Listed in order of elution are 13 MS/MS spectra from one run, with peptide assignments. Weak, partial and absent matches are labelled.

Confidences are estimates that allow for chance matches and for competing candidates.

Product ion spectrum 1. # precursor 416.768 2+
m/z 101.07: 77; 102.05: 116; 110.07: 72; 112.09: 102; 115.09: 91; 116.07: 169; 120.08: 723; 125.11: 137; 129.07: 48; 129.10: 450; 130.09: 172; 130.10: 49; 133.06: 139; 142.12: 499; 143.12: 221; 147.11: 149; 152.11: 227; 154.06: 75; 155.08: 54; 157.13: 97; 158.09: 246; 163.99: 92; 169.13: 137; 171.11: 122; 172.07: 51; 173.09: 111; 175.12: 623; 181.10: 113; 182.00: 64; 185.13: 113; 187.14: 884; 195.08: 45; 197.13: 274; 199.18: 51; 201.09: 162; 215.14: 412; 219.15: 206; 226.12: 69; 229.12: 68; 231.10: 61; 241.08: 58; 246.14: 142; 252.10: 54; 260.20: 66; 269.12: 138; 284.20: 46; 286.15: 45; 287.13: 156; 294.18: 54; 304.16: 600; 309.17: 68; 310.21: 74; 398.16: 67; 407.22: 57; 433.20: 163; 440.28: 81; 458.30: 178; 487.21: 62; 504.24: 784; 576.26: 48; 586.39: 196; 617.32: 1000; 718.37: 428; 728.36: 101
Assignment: FVKPTLK (confidence 80%)
Fragment annotation: 120.08 imm F; 129.10 y1-H2O; 130.09 y1-NH3; 147.11 y1; 219.15 a2; 260.20 y2; 440.28 y4-H2O; 458.30 y4; 586.39 y5

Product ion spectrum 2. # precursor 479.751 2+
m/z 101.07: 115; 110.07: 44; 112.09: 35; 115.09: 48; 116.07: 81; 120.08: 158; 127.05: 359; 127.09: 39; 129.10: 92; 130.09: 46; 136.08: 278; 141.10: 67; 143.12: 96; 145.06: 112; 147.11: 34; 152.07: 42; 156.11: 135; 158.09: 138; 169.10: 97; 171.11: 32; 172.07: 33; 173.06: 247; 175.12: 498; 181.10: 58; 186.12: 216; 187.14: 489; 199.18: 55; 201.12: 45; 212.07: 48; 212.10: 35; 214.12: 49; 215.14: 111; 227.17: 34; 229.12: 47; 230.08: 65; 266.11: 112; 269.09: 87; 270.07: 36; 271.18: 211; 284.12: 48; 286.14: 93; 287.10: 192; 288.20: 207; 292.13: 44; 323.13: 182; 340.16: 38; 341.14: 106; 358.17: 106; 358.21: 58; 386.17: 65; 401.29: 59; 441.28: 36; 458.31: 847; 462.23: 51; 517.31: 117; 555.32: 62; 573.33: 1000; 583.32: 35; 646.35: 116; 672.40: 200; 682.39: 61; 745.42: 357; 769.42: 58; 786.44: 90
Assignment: not identified

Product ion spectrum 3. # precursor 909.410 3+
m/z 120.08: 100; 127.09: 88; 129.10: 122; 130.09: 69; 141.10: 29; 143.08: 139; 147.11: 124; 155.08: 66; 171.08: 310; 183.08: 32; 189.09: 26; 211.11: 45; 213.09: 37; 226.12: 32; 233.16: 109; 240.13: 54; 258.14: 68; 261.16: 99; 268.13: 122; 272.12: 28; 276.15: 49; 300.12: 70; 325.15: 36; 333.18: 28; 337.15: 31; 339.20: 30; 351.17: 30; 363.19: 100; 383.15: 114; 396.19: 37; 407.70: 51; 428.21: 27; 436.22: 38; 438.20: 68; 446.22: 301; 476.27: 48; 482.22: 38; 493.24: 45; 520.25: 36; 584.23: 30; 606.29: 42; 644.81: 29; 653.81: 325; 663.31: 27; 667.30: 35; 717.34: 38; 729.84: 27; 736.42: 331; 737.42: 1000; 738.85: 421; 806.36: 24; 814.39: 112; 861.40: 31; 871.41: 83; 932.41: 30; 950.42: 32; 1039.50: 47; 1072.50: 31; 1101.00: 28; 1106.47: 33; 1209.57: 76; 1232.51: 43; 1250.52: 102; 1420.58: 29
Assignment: no confident match

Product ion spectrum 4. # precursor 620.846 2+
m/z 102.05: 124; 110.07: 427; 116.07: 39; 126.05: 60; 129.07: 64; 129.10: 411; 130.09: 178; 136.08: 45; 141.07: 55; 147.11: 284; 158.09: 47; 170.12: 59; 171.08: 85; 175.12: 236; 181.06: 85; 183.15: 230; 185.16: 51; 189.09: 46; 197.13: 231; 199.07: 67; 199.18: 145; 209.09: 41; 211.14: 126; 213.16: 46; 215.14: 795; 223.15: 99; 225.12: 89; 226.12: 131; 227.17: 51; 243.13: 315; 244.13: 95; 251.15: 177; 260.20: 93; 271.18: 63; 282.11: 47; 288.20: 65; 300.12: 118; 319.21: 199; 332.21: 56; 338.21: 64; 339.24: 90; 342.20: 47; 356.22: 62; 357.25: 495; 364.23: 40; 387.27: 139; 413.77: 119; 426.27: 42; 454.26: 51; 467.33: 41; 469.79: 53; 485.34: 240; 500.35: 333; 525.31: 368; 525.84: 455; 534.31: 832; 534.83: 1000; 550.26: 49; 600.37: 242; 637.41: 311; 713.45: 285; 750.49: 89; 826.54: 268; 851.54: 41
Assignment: unknown

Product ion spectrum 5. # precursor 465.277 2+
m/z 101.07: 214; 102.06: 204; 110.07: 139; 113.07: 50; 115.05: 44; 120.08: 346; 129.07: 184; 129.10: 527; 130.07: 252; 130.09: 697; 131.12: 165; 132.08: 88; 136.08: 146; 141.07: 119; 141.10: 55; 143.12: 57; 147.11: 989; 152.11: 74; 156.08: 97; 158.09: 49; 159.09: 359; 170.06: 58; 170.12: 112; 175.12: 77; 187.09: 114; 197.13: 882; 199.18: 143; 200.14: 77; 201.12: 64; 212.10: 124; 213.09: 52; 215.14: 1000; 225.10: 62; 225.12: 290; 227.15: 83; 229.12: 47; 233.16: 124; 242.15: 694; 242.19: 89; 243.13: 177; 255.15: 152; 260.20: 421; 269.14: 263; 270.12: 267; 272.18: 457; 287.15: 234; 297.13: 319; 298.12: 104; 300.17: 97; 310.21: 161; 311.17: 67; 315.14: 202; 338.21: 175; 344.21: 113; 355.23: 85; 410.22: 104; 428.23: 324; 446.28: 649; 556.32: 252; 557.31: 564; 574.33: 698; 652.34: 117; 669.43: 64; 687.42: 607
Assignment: ELIQWIK (confidence 90%)
Fragment annotation: 101.07 imm Q; 102.06 a1; 129.10 y1-H2O; 130.09 y1-NH3; 147.11 y1; 159.09 imm W; 215.14 a2; 225.12 b2-H2O; 242.15 IQ internal; 242.19 y2-H2O; 243.13 b2; 260.20 y2; 272.18 WI-CO internal; 287.15 QW-CO internal; 300.17 WI internal; 315.14 QW internal; 338.21 b3-H2O; 344.21 y5^2; 355.23 LIQ internal; 428.23 IQW internal; 446.28 y3; 556.32 y4-H2O; 557.31 y4-NH3; 574.33 y4; 652.34 b5-H2O; 687.42 y5

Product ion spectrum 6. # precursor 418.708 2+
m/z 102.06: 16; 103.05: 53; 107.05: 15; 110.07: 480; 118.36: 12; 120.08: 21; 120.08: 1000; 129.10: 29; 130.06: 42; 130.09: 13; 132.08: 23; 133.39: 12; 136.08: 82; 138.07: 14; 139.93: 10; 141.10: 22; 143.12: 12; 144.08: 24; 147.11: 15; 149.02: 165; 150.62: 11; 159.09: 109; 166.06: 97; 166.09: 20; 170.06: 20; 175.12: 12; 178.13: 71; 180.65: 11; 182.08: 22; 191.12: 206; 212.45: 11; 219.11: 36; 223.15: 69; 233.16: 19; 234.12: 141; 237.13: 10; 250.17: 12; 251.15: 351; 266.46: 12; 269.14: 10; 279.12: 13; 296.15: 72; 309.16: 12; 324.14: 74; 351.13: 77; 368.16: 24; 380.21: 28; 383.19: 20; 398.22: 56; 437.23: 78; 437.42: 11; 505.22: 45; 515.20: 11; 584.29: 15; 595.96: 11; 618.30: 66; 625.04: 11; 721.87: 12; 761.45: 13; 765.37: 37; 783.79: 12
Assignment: unknown

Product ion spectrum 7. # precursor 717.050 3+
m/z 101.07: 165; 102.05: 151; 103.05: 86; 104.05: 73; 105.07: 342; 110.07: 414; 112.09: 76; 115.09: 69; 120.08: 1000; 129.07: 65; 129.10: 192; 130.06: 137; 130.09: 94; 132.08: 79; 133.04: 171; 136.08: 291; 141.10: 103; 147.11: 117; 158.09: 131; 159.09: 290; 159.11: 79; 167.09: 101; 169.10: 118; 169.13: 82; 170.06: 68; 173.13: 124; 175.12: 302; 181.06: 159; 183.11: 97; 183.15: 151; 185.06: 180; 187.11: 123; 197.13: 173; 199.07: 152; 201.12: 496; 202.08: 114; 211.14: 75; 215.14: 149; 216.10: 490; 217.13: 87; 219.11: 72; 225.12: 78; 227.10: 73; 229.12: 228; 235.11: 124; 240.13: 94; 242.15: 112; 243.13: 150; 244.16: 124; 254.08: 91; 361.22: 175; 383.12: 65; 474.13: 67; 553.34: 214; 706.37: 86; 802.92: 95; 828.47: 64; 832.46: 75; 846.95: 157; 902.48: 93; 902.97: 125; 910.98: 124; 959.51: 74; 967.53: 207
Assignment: no confident match

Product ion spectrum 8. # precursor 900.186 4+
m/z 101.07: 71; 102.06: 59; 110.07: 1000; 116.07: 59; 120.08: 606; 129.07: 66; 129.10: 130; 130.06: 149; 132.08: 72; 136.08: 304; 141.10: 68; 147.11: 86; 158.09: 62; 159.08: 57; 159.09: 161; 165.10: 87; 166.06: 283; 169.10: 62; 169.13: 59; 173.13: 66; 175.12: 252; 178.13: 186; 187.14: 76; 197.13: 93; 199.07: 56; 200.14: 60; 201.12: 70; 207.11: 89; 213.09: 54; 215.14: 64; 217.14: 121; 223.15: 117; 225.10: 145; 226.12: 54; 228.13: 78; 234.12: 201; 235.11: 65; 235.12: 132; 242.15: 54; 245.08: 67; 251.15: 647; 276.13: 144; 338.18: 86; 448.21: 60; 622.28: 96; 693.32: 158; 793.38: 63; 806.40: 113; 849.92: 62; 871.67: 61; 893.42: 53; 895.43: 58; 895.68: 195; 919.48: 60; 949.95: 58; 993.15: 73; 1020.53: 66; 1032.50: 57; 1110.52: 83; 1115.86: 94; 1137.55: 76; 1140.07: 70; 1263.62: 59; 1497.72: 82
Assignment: no peptide assigned

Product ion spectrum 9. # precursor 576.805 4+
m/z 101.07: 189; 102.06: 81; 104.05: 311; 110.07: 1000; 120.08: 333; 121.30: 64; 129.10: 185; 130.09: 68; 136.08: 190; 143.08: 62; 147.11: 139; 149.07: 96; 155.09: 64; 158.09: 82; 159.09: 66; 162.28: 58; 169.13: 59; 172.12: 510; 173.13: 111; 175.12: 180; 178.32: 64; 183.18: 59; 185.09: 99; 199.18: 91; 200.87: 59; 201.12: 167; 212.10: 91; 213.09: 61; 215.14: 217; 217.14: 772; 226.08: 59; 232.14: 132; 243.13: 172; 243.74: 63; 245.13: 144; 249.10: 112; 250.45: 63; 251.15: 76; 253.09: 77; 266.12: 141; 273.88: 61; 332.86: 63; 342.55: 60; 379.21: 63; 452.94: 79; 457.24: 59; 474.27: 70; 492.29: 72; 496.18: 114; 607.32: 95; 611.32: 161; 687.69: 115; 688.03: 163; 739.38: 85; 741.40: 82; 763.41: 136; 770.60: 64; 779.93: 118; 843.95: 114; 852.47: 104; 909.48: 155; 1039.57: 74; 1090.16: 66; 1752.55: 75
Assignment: MILEMQTNIHQILQHLEGR (confidence 99%)
Fragment annotation: 101.07 imm Q; 102.06 imm E; 104.05 imm M; 110.07 imm H; 158.09 y1-NH3; 175.12 y1; 215.14 LE-CO internal; 217.14 a2; 232.14 y2; 243.13 LE internal; 245.13 b2; 251.15 IH internal; 266.12 HQ internal; 379.21 IHQ internal; 457.24 y4-NH3; 474.27 y4; 607.32 y10-NH3^2; 611.32 y5; 739.38 y6; 779.93 y13^2; 843.95 y14^2; 852.47 y7; 909.48 y15^2

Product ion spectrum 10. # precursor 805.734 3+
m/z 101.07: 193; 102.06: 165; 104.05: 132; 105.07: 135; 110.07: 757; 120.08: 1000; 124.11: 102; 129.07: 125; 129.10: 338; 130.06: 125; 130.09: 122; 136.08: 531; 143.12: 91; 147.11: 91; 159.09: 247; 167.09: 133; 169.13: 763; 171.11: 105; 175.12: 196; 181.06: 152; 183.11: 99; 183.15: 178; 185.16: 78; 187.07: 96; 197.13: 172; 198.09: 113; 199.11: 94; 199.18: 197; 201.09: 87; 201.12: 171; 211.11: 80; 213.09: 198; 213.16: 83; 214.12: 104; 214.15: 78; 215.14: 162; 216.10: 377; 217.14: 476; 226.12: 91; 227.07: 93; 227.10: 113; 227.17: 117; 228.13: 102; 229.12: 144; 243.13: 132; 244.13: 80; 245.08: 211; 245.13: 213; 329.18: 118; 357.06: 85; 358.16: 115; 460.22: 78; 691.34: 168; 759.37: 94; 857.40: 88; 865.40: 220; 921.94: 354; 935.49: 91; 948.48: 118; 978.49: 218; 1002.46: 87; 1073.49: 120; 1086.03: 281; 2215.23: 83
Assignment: LMSQLIDELEAVASHSPDFANK (confidence 90%)
Fragment annotation: 101.07 imm Q; 102.06 imm E; 104.05 imm M; 110.07 imm H; 120.08 imm F; 129.10 y1-H2O; 130.09 y1-NH3; 147.11 y1; 217.14 a2; 244.13 y2-NH3; 245.13 b2; 329.18 SQL internal; 358.16 IDE internal; 460.22 b4; 691.34 y6; 865.40 y16^2; 921.94 y17^2; 978.49 y18^2; 1002.46 y9; 1073.49 y10; 1086.03 y20^2

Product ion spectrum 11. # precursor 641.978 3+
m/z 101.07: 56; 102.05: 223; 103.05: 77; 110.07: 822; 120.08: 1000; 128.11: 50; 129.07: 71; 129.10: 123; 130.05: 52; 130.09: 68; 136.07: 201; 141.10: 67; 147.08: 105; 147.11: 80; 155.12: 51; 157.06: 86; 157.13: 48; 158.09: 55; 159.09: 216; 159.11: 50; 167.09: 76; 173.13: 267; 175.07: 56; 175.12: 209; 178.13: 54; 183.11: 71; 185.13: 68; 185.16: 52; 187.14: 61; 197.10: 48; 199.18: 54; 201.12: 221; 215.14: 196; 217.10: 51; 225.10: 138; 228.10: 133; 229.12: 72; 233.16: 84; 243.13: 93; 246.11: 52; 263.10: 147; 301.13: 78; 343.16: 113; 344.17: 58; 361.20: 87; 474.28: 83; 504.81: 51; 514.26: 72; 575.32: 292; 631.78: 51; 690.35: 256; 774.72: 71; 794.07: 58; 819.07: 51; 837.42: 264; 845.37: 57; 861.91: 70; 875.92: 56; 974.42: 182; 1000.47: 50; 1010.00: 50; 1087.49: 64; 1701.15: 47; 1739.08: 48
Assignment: SSALSHFDELFDTLWR (confidence 99%)
Fragment annotation: 102.05 imm E; 110.07 imm H; 120.08 imm F; 147.08 a2; 157.06 b2-H2O; 157.13 AL-CO internal; 158.09 y1-NH3; 159.09 imm W; 173.13 LS-CO internal; 175.07 b2; 175.12 y1; 183.11 LS-H2O internal; 185.13 AL internal; 187.14 TL-CO internal; 197.10 SH-CO internal; 201.12 LS internal; 215.14 TL internal; 225.10 SH internal; 228.10 b3-H2O; 243.13 EL internal; 246.11 b3; 263.10 FD internal; 344.17 y2-NH3; 361.20 y2; 474.28 y3; 575.32 y4; 690.35 y5; 837.42 y6; 845.37 b8; 974.42 b9; 1087.49 b10

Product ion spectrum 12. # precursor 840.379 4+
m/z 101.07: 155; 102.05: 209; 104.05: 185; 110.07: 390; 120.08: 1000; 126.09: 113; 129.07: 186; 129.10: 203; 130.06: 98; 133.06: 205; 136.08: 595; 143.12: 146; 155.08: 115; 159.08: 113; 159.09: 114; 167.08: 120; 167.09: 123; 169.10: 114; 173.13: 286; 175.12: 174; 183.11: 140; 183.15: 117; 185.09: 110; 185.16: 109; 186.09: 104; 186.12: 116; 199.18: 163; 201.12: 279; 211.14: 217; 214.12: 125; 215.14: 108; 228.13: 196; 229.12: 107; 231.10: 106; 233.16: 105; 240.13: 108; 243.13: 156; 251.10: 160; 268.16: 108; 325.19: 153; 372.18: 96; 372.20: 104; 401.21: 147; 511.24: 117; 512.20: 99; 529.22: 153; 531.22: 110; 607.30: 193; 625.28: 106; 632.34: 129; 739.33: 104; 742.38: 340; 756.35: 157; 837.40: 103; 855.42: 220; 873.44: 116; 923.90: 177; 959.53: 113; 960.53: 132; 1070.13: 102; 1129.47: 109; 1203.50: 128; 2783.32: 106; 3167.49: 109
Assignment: unassigned

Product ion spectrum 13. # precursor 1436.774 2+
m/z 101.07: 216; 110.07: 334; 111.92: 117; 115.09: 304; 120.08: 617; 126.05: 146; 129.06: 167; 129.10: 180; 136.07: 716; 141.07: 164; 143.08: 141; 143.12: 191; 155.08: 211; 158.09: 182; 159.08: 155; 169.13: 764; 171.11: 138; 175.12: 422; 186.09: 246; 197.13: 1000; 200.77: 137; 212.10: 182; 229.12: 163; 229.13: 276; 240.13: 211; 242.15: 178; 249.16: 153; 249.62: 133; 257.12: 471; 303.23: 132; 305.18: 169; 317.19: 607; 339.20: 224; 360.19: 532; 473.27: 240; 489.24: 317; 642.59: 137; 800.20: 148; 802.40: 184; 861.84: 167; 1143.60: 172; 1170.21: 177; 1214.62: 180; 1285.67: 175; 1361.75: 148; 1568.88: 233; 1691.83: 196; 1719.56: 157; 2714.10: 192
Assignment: no peptide assigned

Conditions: The sample was prepared from Brugia malayi. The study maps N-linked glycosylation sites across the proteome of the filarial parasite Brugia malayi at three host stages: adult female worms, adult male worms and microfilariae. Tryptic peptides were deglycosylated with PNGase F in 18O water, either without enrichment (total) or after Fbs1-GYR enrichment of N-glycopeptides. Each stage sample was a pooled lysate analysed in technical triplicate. Sample details: material: microfilariae; time: microfilariae; treatment: PNGase F deglycosylation in 18O water; extract: total tryptic peptides (no enrichment). Enzymatic digestion was performed using trypsin. The measurements used Q Exactive as the mass spectrometer and HCD for fragmentation.